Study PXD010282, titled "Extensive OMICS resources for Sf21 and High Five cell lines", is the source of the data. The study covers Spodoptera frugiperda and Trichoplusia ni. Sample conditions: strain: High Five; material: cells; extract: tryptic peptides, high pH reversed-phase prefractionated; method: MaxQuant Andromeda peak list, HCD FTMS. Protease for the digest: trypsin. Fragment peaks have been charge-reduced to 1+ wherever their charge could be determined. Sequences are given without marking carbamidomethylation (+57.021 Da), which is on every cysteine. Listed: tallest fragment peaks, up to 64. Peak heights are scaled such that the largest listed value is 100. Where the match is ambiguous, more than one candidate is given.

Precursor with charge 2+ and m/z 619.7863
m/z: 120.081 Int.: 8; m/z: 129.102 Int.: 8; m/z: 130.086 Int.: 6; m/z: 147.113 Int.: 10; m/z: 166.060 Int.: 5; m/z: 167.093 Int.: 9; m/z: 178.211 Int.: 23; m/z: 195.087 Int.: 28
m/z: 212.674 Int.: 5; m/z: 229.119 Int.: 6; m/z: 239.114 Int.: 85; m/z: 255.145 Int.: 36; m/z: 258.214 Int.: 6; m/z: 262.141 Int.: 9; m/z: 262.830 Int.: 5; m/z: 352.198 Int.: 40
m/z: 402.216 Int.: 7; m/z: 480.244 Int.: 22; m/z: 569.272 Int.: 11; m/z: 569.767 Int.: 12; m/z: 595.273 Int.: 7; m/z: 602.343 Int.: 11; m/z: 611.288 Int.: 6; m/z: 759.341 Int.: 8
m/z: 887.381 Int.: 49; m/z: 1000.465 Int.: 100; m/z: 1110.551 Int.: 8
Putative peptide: THLYEDAFDK (near certain, 99%)
Formula: C56H79N13O19
Precursor mass error: -2.8 ppm
Measured neutral mass: 1237.558 Da
Stretches of unproven order: T1-H2, Y4-E5, A7-F8
Peak assignments:
120.081,imm F
129.102,y1-H2O
130.086,y1-NH3
147.113,y1
239.114,b2
262.141,y2
352.198,b3
480.244,y4
595.273,y5
887.381,y7
1000.465,y8